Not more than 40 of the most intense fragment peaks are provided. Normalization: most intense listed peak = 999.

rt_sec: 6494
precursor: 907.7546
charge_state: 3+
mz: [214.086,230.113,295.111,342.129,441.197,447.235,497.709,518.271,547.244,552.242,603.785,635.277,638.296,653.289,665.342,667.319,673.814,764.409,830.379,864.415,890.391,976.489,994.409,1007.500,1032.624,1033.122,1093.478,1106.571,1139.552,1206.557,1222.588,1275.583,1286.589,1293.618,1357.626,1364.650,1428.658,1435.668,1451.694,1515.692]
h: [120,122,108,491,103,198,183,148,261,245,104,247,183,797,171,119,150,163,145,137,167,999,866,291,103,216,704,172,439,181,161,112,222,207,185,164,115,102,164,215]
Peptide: HGEEVTPEDVLSAAM(+15.99)YPDVFAH(+15.99)FK (prob. 70%)
Precursor neutral mass: 2720.242 Da
Identified fragments:
230.113 internal SAA
342.129 internal PED
441.197 internal PEDV
447.235 y3
497.709 b9++
518.271 y4
547.244 b10++
552.242 b5
603.785 b11++
635.277 b6-H2O
638.296 b12-H2O++
653.289 b6
665.342 y5
673.814 b13-H2O++
764.409 y6
976.489 y8
994.409 b9
1093.478 b10
1139.552 y9
1206.557 b11
1222.588 y10-CH4SO
1275.583 b12-H2O
1286.589 y10
1293.618 y11-CH4SO
1357.626 y11
1428.658 y12
1435.668 b14
1451.694 y13-CH4SO
1515.692 y13

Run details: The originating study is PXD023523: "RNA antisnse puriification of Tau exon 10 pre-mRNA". The origin of the sample is Homo sapiens. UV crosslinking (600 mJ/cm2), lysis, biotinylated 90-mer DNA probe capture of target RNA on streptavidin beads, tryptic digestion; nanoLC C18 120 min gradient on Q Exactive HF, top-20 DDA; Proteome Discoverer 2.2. Recorded for this sample: strain: SH-SY5Y; material: cells; genotype: stably expressing Tau minigene; treatment: Tau minigene pre-mRNA probe pull-down; extract: RNA antisense purification after UV crosslinking. Protease: trypsin. Which instrument and fragmentation? Q Exactive HF and HCD.